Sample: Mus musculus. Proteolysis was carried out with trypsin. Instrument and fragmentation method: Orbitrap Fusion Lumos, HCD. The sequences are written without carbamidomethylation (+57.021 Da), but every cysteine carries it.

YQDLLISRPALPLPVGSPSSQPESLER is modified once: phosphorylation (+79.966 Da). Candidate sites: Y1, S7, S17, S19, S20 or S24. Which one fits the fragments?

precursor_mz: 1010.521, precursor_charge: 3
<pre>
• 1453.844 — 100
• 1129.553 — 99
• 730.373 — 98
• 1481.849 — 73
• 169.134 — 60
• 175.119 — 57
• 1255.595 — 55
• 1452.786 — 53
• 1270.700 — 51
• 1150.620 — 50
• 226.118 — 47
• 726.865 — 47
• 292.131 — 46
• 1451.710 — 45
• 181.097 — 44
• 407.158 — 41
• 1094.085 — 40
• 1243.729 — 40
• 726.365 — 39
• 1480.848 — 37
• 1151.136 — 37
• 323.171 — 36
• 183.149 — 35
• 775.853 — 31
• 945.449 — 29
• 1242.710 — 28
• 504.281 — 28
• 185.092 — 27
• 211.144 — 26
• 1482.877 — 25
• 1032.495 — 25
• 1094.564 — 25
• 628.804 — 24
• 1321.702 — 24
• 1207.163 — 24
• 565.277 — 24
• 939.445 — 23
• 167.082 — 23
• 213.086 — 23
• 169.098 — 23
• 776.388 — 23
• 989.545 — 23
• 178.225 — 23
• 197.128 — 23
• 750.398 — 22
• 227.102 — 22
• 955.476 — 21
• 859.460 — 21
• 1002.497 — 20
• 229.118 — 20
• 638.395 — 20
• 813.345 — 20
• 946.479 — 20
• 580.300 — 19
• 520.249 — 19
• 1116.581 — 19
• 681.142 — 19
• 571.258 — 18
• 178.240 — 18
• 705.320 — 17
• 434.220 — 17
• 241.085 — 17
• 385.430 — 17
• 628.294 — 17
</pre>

Localized to S17: YQDLLISRPALPLPVGS[+79.9663]PSSQPESLER. Judged by y10(2+) at 565.277, y9 at 1032.495 and y10 at 1129.553, the fit is to S17 and not to S19. The modification must be on S17, not on S20, to fit y8 at 945.449, y9 at 1032.495 and y10 at 1129.553. y6 at 730.373, y8 at 945.449 and y10 at 1129.553 can be explained by S17 but not by S24.

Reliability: confident, 99%
Fragment ions: y1 175.119 | y4 504.281 | y6 730.373 | y8 945.449 | y9 1032.495 | y10 1129.553 | y10(2+) 565.277 | b2 292.131 | b3 407.158 | b4 520.249 | b8 989.545 | b11 1270.700 | b13 1480.848 | y12-98 1255.595 | y12-98(2+) 628.294 | y14-98 1451.710 | y14-98(2+) 726.365 | y14-98(2+) 13C 726.865